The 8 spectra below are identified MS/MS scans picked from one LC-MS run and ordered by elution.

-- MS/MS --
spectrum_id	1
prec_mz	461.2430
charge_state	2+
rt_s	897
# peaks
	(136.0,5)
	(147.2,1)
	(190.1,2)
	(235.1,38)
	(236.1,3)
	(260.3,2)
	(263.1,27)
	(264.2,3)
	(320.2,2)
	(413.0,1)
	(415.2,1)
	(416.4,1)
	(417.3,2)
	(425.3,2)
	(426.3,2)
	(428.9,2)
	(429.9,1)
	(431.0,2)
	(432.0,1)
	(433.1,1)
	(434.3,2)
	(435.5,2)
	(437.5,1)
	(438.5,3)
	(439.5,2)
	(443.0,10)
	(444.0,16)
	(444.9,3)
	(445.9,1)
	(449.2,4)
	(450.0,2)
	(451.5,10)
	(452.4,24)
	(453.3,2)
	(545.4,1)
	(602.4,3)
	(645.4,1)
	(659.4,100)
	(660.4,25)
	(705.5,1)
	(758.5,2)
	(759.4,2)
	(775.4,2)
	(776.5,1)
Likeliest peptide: YVGGGNVQK
Certainty: 99%
Close rivals: none close
Mods: none; Mass error: -0.1 ppm
Marked peaks: 235.1 = a2, 263.1 = b2, 452.4 = parent-H2O 2+, 602.4 = y6, 659.4 = y7, 660.4 = y7 iso1, 758.5 = y8, 775.4 = b8, 776.5 = b8 iso1

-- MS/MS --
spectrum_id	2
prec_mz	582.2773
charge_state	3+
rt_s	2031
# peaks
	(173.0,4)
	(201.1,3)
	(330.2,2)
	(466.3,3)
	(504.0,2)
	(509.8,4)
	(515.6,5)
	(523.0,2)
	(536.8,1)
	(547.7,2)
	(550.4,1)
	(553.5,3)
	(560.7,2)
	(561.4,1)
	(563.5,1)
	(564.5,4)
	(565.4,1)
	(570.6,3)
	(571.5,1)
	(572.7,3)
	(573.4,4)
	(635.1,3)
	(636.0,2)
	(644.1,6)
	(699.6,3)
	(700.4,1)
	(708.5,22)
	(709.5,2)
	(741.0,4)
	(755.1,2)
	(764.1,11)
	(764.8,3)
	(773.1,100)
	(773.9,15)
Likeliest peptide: SLEEQNLNDHM[Oxidation]TGIK
Certainty: 90%
Close rivals: none close
Mods: oxidation on M11; Mass error: +0.2 ppm
Marked peaks: 173.0 = a2, 201.1 = b2, 466.3 = y8 2+, 523.0 = y9 2+, 644.1 = y11 2+, 708.5 = y12 2+, 764.1 = y13-H2O 2+, 773.1 = y13 2+

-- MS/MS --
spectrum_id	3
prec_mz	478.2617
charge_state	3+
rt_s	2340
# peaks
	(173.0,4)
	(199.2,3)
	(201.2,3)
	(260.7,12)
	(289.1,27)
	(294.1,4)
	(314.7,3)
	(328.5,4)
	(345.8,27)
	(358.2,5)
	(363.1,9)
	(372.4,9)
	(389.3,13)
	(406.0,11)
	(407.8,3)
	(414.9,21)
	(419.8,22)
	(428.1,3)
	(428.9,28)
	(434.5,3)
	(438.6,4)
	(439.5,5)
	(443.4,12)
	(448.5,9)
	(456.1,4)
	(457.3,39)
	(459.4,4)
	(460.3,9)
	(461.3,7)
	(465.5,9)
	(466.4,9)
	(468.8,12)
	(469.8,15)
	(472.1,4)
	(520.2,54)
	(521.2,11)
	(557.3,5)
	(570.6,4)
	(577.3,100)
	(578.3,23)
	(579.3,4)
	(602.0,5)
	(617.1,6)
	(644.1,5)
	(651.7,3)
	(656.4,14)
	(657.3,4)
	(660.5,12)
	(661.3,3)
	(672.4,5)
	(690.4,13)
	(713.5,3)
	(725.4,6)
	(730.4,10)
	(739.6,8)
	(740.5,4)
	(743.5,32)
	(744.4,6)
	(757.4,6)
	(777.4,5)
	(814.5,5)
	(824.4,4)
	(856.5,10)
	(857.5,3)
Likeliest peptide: LSKVEVSLGPEM[Oxidation]K
Certainty: 99%
Close rivals: none close
Mods: oxidation on M12; Mass error: -0.7 ppm
Marked peaks: 201.2 = b2, 260.7 = y4 2+, 289.1 = y5 2+, 294.1 = y2, 345.8 = y6 2+, 372.4 = b7 2+, 389.3 = y7 2+, 419.8 = b8-H2O 2+, 428.9 = b8 2+, 448.5 = b9-H2O 2+, 457.3 = b9 2+, 520.2 = y4, 521.2 = y4 iso1, 557.3 = b5, 577.3 = y5, 578.3 = y5 iso1, 617.1 = y11 2+, 656.4 = b6, 657.3 = b6 iso1, 660.5 = y12 2+, 690.4 = y6, 725.4 = b7-H2O, 743.5 = b7, 744.4 = b7 iso1, 777.4 = y7, 856.5 = b8, 857.5 = b8 iso1

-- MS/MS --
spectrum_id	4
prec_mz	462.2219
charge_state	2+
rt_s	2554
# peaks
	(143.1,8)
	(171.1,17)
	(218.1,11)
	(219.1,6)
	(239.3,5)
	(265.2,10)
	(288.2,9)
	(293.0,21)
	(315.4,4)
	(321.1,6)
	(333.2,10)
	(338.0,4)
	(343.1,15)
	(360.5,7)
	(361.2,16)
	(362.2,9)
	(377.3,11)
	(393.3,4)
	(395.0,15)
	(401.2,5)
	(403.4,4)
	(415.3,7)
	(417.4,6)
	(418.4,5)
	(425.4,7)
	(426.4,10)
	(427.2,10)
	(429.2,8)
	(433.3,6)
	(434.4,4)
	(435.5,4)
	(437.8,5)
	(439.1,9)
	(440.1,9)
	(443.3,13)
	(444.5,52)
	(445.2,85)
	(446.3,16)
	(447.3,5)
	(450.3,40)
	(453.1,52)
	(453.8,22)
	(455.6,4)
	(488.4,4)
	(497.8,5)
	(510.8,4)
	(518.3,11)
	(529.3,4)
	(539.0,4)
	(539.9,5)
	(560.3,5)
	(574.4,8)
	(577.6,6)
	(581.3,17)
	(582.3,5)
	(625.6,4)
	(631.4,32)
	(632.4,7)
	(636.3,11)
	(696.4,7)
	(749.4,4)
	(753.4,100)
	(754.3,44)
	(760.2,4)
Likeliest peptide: AVGDWGYR
Certainty: 99%
Close rivals: none close
Mods: none; Mass error: -0.5 ppm
Marked peaks: 143.1 = a2, 171.1 = b2, 343.1 = b4, 377.3 = y6 2+, 453.1 = parent-H2O 2+, 529.3 = b5, 581.3 = y4, 582.3 = y4 iso1, 696.4 = y5, 749.4 = b7, 753.4 = y6, 754.3 = y6 iso1

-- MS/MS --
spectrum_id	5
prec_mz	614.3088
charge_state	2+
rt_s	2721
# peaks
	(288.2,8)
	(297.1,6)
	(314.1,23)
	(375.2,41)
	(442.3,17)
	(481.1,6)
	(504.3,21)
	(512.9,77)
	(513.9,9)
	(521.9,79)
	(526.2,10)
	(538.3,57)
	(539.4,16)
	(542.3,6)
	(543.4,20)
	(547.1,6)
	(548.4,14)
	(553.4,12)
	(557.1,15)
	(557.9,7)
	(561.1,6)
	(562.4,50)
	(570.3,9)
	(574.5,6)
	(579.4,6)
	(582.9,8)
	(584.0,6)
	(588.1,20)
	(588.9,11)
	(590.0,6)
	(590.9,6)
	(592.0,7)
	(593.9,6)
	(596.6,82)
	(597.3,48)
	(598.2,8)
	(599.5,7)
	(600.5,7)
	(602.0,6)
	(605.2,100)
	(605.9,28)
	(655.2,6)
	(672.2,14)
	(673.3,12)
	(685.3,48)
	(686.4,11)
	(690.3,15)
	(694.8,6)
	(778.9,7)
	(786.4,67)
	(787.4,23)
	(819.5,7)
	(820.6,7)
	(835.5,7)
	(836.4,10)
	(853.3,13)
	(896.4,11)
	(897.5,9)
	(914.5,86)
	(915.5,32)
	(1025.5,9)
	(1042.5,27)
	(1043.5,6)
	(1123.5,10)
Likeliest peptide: NAQQTFYSLR
Certainty: 99%
Close rivals: none close
Mods: none; Mass error: -1.1 ppm
Marked peaks: 288.2 = y2, 297.1 = b3-NH3, 314.1 = b3, 375.2 = y3, 442.3 = b4, 521.9 = y8 2+, 526.2 = b5-NH3, 538.3 = y4, 539.4 = y4 iso1, 543.4 = b5, 548.4 = y9-H2O 2+, 605.2 = parent-H2O 2+, 672.2 = b6-H2O, 685.3 = y5, 686.4 = y5 iso1, 690.3 = b6, 786.4 = y6, 787.4 = y6 iso1, 835.5 = b7-H2O, 836.4 = b7-NH3, 853.3 = b7, 896.4 = y7-H2O, 914.5 = y7, 915.5 = y7 iso1, 1025.5 = y8-NH3 or a9, 1042.5 = y8, 1043.5 = y8 iso1

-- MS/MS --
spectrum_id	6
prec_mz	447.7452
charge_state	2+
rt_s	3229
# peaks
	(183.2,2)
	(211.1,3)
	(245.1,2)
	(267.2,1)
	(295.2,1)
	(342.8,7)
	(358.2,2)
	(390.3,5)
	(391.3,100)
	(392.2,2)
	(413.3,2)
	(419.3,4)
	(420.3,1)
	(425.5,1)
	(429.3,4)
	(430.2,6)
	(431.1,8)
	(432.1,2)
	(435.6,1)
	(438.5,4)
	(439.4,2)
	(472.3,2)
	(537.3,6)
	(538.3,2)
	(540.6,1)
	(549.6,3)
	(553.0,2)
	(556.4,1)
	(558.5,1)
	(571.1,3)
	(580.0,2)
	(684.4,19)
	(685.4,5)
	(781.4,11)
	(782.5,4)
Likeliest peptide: IPFFQSR
Certainty: 95%
Close rivals: none close
Mods: none; Mass error: -0.1 ppm
Marked peaks: 211.1 = b2, 342.8 = y5 2+, 358.2 = b3, 390.3 = y3, 391.3 = y6 2+, 537.3 = y4, 538.3 = y4 iso1, 684.4 = y5, 685.4 = y5 iso1, 781.4 = y6, 782.5 = y6 iso1

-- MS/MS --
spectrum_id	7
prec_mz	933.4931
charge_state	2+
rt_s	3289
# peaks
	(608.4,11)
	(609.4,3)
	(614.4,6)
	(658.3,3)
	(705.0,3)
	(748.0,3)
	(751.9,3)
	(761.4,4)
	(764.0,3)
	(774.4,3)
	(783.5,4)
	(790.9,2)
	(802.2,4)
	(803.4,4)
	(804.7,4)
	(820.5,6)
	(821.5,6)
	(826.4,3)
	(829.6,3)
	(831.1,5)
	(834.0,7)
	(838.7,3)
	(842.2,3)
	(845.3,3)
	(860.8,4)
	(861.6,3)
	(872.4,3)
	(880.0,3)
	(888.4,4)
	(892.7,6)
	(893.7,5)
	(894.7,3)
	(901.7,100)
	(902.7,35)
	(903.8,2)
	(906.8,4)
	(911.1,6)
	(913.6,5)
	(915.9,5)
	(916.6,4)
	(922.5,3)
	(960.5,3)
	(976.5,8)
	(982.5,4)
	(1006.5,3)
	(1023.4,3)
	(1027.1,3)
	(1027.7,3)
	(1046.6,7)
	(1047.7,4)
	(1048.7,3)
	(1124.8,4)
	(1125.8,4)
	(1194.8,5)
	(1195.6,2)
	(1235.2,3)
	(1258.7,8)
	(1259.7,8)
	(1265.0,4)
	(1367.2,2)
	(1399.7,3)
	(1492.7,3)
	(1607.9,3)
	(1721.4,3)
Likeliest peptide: SITSLM[Oxidation]QIRPDYANLK
Certainty: 90%
Close rivals: none close
Mods: oxidation on M6; Mass error: -0.0 ppm
Marked peaks: 608.4 = y5, 820.5 = y7, 872.4 = b8-H2O, 976.5 = y8, 1046.6 = b9, 1047.7 = b9 iso1, 1258.7 = b11, 1259.7 = b11 iso1

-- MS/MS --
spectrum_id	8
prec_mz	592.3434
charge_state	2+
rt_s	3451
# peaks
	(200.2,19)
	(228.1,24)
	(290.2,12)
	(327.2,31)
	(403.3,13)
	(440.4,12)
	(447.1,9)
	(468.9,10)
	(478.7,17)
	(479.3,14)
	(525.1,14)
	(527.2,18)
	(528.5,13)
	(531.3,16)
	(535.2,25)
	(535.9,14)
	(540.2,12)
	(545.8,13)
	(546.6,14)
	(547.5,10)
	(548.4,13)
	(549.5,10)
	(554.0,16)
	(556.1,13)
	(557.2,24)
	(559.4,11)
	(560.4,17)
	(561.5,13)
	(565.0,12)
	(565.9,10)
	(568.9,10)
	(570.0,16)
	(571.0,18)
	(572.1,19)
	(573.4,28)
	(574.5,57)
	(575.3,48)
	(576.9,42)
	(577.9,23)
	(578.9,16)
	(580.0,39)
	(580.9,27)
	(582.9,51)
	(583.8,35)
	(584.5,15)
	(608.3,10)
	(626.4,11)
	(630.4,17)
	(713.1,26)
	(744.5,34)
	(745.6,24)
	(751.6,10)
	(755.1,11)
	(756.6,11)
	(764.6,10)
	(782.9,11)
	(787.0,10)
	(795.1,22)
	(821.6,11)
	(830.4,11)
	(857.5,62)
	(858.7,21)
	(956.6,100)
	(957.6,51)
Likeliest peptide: NIVLNNIIDR
Certainty: 99%
Close rivals: none close
Mods: none; Mass error: +0.1 ppm
Marked peaks: 200.2 = a2, 228.1 = b2, 290.2 = y2, 327.2 = b3, 403.3 = y3, 440.4 = b4, 582.9 = parent-H2O 2+, 630.4 = y5, 744.5 = y6, 857.5 = y7, 858.7 = y7 iso1, 956.6 = y8, 957.6 = y8 iso1

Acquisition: Sample from Clostridioides difficile 050-P50-2011. The sample: material: cells (cytoplasmic proteome); genotype: wild type; treatment: low iron; dose: 0.2 µM iron; time: exponential growth phase; medium: Clostridium difficile minimal medium (CDMM). The sample was digested using trypsin. Spectra were acquired by CID fragmentation; the instrument was LTQ Orbitrap Elite. Low-resolution MS/MS; allow 0.5 m/z on fragment masses.